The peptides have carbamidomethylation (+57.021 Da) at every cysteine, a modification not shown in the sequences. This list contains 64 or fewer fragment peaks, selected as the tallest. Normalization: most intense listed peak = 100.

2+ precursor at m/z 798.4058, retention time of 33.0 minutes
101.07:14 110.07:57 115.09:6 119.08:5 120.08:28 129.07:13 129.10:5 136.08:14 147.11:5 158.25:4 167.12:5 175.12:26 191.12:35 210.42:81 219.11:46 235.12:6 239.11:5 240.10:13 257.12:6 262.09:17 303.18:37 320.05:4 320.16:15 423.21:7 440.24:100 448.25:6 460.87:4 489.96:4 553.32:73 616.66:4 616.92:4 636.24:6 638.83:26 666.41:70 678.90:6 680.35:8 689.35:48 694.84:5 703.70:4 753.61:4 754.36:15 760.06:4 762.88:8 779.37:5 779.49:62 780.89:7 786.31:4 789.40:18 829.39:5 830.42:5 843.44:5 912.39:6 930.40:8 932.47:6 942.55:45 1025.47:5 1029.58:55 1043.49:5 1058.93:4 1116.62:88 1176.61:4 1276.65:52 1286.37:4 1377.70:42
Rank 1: AFTCSSYLLIHQR (high, 99%)
Calculated monoisotopic mass: 1594.7926 Da
Cleavages seen: 12 of 12
Residues whose order the peaks leave open: none
Annotation:
175.12: y1
303.18: y2
440.24: y3
553.32: y4
666.41: y5
779.49: y6
942.55: y7
1029.58: y8
1116.62: y9
1276.65: y10
638.83: y10^2
1377.70: y11
689.35: y11^2
762.88: y12^2
219.11: b2
320.16: b3
930.40: b8
1043.49: b9
423.21: y3-17
680.35: y11-18^2
636.24: b6-18
912.39: b8-18
1025.47: b9-18
191.12: a2
789.40: precursor-18^2
262.09: internal TC
101.07: imm(Q)
110.07: imm(H)
120.08: imm(F)
136.08: imm(Y)

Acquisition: The sample comes from Homo sapiens. Recorded for this sample: strain: U2OS; material: cells; method: Q Exactive HF; fraction: F6. The digest was prepared with trypsin. Which fragmentation method? HCD.